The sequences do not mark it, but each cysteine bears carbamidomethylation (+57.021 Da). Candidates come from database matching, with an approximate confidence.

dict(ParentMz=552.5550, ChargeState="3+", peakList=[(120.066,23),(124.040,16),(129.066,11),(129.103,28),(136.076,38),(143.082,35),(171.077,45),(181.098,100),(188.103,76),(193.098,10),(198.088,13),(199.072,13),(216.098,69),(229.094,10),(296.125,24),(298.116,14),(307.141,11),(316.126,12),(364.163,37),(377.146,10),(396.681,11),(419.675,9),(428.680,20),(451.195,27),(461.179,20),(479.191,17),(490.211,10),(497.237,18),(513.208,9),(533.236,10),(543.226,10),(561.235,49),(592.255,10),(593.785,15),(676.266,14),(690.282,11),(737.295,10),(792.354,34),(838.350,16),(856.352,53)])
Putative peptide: no reliable match
Measured neutral mass: 1654.643 Da

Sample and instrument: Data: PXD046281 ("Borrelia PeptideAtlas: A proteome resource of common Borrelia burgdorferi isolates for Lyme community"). The sample derives from Borreliella burgdorferi. Conditions of this sample: run type: fraction series; strain: B31-5A4; extract: total proteome, high pH reversed-phase fractionation; fraction: fraction 11.